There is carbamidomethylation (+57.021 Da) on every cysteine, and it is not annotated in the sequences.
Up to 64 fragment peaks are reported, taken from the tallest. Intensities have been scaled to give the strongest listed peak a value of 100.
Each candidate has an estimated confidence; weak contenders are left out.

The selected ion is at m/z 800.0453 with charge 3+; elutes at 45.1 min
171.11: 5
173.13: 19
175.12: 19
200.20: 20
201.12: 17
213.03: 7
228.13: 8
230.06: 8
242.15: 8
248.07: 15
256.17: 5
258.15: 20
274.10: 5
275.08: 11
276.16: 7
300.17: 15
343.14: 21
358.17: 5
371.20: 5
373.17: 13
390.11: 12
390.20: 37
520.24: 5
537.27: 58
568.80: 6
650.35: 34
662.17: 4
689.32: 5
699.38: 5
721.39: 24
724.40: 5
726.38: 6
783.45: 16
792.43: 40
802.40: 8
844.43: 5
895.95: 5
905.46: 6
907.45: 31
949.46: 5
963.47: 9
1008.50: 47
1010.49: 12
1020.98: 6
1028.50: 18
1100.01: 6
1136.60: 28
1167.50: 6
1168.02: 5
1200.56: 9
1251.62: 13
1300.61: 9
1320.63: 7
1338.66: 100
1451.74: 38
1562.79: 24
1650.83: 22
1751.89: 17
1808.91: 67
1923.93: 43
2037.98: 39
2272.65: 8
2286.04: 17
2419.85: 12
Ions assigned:
| m/z | ion |
|---|---|
| 276.16 | y2 +EK |
| 390.20 | y3 +N |
| 537.27 | y4 +F |
| 650.35 | y5 +L |
| 721.39 | y6 +A |
| 792.43 | y7 +A |
| 907.45 | y8 +D |
| 1008.50 | y9 +T |
| 1136.60 | y10 +K |
| 568.80 | y10^2 |
| 1251.62 | y11 +D |
| 1338.66 | y12 +S |
| 1451.74 | y13 +I |
| 726.38 | y13^2 |
| 1650.83 | y15 +AQ |
| 1751.89 | y16 +T |
| 1808.91 | y17 +G |
| 1923.93 | y18 +D |
| 2037.98 | y19 +N |
| 201.12 | b2 +LS |
| 258.15 | y2-H2O |
| 373.17 | y3-NH3 |
| 520.24 | y4-NH3 |
| 1320.63 | y12-H2O |
| 1562.79 | y14-NH3 |
| 895.95 | y17-H2O^2 |
| 1010.49 | y19-H2O^2 |
| 343.14 | b3-H2O |
| 173.13 | a2 |
| 230.06 | internal SC-H2O |
| 242.15 | internal QI |
| 248.07 | internal SC |
| 256.17 | internal AAL |
| 274.10 | internal DGT |
| 275.08 | internal CN |
| 358.17 | internal GTAQ |
| 390.11 | internal CND |
Sequence: LSCNDGTAQISDKTDAALFNEK
Assignment confidence: 99%
Also possible: none
Modified residues: only the fixed ones | Chemical formula: C99H160N28O39S | Mass error: +0.9 ppm | Explained intensity: 78% | Backbone bonds with an ion: 18 of 21 | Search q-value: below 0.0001 | Measured neutral mass: 2397.114 Da | Order not shown by the fragments: L1-S2, A8-Q9, E21-K22

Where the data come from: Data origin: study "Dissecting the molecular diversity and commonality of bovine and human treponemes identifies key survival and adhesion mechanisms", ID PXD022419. Sample conditions: organism: Treponema phagedenis; material: cell pellet. Digest: trypsin. These spectra were measured on Q Exactive.